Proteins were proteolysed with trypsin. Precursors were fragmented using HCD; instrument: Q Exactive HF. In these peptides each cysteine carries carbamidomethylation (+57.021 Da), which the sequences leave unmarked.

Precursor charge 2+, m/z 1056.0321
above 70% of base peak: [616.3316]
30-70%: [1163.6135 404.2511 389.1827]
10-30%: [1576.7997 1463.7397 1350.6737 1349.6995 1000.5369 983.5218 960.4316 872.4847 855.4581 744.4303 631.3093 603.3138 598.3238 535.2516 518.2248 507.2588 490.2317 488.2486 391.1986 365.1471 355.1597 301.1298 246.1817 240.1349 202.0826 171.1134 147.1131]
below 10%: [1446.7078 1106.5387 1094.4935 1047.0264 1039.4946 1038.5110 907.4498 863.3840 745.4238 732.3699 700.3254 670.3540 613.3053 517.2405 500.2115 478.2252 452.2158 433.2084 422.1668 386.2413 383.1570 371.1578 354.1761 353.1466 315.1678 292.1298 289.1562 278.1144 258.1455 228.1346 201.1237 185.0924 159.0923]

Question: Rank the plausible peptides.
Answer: GISNYLNWYQQKPDGTVK [0.99]

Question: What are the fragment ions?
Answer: 147.1131 (y1 +K), 246.1817 (y2 +V), 404.2511 (y4 +GT), 616.3316 (y6 +PD), 744.4303 (y7 +K), 872.4847 (y8 +Q), 1000.5369 (y9 +Q), 1163.6135 (y10 +Y), 1349.6995 (y11 +W), 1463.7397 (y12 +N), 732.3699 (y12 2+), 171.1134 (b2 +GI), 258.1455 (b3 +S), 535.2516 (b5 +NY), 386.2413 (y4-H2O), 598.3238 (y6-H2O), 855.4581 (y8-NH3), 983.5218 (y9-NH3), 1446.7078 (y12-NH3), 240.1349 (b3-H2O), 354.1761 (b4-H2O), 355.1597 (b4-NH3), 517.2405 (b5-H2O), 518.2248 (b5-NH3), 631.3093 (b6-NH3), 1094.4935 (b9-NH3), 507.2588 (a5), 1047.0264 (precursor-H2O 2+), 201.1237 (internal-IS), 202.0826 (internal-SN), 228.1346 (internal-LN), 278.1144 (internal-NY), 292.1298 (internal-YQ), 301.1298 (internal-NW), 315.1678 (internal-ISN), 365.1471 (internal-SNY), 371.1578 (internal-PDGT), 391.1986 (internal-NYL), 159.0923 (imm W)

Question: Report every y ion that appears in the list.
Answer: y1, y2, y4, y6, y7, y8, y9, y10, y11 and y12.